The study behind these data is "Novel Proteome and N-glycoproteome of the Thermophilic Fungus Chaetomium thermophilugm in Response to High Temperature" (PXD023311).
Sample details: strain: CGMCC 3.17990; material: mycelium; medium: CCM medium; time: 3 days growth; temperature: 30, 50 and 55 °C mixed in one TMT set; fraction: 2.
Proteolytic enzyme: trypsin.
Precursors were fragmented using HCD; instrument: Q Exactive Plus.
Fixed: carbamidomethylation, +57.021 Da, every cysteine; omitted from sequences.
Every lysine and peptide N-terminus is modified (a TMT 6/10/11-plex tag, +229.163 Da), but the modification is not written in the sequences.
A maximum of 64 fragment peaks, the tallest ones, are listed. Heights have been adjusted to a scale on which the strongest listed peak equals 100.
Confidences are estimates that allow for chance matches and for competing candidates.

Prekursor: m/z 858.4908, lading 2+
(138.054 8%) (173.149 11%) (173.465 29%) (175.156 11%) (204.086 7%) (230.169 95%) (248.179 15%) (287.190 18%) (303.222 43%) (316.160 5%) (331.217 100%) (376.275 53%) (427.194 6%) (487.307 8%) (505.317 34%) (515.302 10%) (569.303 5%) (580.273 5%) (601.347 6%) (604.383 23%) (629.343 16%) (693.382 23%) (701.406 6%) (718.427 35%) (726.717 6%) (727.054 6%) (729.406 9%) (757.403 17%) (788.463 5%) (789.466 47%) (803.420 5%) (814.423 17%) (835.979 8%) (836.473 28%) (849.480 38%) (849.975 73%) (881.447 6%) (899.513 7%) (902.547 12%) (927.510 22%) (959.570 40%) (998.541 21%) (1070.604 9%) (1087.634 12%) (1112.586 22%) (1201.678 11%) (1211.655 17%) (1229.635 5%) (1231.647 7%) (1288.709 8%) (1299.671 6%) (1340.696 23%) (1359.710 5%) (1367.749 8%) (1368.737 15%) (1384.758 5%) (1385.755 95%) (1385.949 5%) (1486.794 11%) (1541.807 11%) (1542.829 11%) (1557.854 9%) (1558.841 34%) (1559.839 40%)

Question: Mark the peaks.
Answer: 376.275 is y1, 505.317 is y2, 604.383 is y3, 718.427 is y4, 789.466 is y5, 902.547 is y6, 959.570 is y7, 1087.634 is y8, 1201.678 is y9, 1288.709 is y10, 1385.755 is y11, 693.382 is y11++, 331.217 is b1, 515.302 is b3, 629.343 is b4, 757.403 is b5, 814.423 is b6, 927.510 is b7, 998.541 is b8, 1112.586 is b9, 1211.655 is b10, 1340.696 is b11, 701.406 is y4-NH3, 1070.604 is y8-NH3, 1367.749 is y11-H2O, 1368.737 is y11-NH3, 303.222 is a1, 487.307 is a3, 601.347 is a4, 729.406 is a5, 899.513 is a7, 849.480 is precursor-H2O++, 849.975 is precursor-NH3++, 427.194 is internal-PSNQ, 230.169 is cleaved tag

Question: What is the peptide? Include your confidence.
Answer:
1. TPSNQGLANVEK | firm, 99%

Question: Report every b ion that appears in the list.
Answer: b1, b3, b4, b5, b6, b7, b8, b9, b10 and b11.

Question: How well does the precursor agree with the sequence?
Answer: By calculation the m/z is 858.4882, which means an error of +3.0 ppm.

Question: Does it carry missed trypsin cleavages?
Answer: None were missed.